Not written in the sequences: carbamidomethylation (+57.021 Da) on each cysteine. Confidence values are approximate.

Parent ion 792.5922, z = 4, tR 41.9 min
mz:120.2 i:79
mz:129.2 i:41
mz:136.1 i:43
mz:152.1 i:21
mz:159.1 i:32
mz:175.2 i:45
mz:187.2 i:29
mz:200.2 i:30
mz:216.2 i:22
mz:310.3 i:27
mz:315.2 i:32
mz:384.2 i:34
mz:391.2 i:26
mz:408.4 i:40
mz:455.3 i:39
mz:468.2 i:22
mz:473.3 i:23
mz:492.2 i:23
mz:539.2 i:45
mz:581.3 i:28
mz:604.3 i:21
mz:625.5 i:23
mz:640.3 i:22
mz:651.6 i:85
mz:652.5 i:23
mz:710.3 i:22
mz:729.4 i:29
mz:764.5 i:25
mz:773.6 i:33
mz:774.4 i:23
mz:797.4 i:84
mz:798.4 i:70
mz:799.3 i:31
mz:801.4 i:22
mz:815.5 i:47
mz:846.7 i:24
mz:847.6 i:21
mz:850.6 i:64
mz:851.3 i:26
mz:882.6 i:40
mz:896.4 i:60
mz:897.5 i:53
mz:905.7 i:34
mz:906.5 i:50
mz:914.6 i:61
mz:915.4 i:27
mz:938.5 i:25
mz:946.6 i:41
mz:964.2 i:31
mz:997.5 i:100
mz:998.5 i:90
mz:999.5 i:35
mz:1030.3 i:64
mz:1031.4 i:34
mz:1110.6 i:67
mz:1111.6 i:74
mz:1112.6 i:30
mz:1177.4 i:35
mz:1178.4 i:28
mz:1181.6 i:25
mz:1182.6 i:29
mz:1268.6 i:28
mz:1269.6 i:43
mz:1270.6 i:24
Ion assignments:
- 175.2: y1
- 815.5: y6
- 408.4: y6(2+)
- 651.6: y11(2+)
- 773.6: y13(2+)
- 846.7: y14(2+)
- 882.6: y15(2+)
- 946.6: y16(2+)
- 468.2: b5
- 539.2: b6
- 640.3: b7
- 1030.3: b10
- 1177.4: b11
- 729.4: b14-H2O(2+)
- 120.2: F immonium
- 1031.4: b10 M+1
- 1178.4: b11 M+1
Peptide call: HDGSAATCDDFVQAM(+15.99)EDASNVDLSHFRR (99%)
Formula: C129H195N41O49S2
Theoretical neutral mass: 3166.3469 Da
Intensity explained: 29%
Backbone bonds with an ion: 12 of 27
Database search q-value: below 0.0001
Measured neutral mass: 3166.340 Da

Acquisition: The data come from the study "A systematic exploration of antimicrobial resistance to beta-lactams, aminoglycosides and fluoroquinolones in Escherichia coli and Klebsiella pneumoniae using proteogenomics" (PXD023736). Sample from Escherichia coli. Clinical Escherichia coli and Klebsiella pneumoniae isolates were profiled by whole genome sequencing, broth microdilution susceptibility testing and shotgun proteomics to see which antimicrobial resistance proteins can be detected by LC-MS/MS and explain resistance to beta-lactams, aminoglycosides and fluoroquinolones. Protein abundances, including porins, were compared between resistant and susceptible isolates. Experimental condition: material: cell pellet; medium: Mueller-Hinton II broth; time: overnight culture. The peptides result from digestion with trypsin. The instrument in this experiment was Orbitrap Fusion Lumos; ions were fragmented by HCD. Fragment m/z values are accurate only to about 0.5.